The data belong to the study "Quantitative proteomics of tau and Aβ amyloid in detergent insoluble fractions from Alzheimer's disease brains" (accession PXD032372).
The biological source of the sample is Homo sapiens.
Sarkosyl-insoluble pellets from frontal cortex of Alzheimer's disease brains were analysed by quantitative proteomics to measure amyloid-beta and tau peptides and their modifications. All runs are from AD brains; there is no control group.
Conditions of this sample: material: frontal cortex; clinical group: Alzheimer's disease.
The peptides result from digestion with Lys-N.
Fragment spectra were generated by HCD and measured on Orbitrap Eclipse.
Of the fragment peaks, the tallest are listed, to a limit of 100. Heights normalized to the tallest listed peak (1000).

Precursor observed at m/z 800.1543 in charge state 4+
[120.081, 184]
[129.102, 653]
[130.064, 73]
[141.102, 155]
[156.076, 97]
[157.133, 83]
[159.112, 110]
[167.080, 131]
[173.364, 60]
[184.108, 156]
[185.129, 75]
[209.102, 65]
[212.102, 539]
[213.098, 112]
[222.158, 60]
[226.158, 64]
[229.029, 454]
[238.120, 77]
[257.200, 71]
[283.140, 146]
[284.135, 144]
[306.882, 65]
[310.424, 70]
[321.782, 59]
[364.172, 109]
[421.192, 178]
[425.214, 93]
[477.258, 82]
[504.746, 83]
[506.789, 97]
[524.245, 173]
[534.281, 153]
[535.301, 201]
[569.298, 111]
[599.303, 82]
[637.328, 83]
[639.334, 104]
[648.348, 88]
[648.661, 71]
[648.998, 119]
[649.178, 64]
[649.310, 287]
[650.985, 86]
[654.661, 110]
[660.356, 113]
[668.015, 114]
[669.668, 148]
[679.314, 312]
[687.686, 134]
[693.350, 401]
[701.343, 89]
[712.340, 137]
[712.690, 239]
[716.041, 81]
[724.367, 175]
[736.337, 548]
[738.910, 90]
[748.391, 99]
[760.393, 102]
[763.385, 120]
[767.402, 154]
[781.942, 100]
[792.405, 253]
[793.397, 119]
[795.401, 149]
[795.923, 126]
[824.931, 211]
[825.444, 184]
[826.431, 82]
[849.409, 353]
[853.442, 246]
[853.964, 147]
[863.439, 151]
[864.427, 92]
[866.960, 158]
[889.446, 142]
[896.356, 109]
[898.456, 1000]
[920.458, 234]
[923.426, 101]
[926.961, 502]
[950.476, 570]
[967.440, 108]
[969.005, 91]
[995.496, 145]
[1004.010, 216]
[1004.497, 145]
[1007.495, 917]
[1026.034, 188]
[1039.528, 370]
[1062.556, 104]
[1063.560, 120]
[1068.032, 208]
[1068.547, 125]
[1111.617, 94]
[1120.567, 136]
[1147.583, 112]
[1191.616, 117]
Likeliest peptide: KKVADALTNAVAHVDDM(ox)PNALSALSDLHAH(cam)
Probability: 70%
Not ruled out: nothing close
Observed mass: 3196.588 Da
Annotated peaks: b2++ (129.10), y1 (213.10), b2 (257.20), internal PNA (283.14), y2 (284.14), y3 (421.19), y7++ (425.21), b10++ (506.79), y4 (534.28), b17+++ (599.30), y5 (649.31), b19+++ (669.67), b20+++ (693.35), y6 (736.34), b16++ (824.93), y7 (849.41), b17-H2O++ (889.45), b17++ (898.46), y8 (920.46), b19-NH3++ (995.50), b19++ (1004.01), y9 (1007.50), b20++ (1039.53), y10 (1120.57), y11 (1191.62)